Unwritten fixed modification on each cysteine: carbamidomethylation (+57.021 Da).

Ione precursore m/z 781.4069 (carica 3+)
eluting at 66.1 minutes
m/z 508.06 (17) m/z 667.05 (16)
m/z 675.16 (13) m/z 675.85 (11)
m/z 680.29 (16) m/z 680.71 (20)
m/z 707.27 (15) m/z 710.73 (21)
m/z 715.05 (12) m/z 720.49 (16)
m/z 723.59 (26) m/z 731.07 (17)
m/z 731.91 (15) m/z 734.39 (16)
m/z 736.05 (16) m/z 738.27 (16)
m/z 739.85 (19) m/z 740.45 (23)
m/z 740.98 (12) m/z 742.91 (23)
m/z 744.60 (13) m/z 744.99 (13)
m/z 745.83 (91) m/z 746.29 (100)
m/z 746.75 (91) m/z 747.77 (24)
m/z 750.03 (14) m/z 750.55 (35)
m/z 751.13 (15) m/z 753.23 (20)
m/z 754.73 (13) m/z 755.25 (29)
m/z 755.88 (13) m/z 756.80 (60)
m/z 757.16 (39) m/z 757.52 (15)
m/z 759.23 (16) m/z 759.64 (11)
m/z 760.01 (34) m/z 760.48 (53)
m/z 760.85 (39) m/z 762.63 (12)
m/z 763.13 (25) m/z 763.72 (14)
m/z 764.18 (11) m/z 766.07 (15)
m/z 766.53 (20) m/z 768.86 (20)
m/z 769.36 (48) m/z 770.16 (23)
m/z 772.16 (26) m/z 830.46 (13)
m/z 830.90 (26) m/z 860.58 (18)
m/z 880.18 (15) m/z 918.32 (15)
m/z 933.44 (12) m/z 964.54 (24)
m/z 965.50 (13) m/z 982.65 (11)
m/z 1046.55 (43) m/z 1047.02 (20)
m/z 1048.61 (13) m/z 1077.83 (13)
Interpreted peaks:
- 1046.55: y18++
- 750.55: b13++
- 918.32: b16++
- 508.06: y4+ or y9++
Best match: HIEFQVLADKFGNVVHFGER (0.90)
Mods: none
Precursor error: +0.9 ppm
Intensity explained: 7%
Observed mass: 2341.199 Da

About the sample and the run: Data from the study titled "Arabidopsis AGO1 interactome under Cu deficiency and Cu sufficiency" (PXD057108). The analysed material came from Arabidopsis thaliana. Seedlings grown 12 days on Cu-sufficient or Cu-deficient plates; TST-AGO1 complexes purified on Strep-Tactin XT; short SDS-PAGE, in-gel trypsin digestion, C18 desalting; nanoLC C18 60 min gradient, Orbitrap Fusion positive DDA Top50 with CID ion-trap MS/MS. Sample details: strain: Col-0; material: seedlings; time: 12 days growth; extract: Strep-Tactin affinity purification of TST-AGO1 complexes. Digestion: trypsin. Fragment spectra were generated by CID and measured on Orbitrap Fusion. MS2 resolution: low (0.5 m/z tolerance).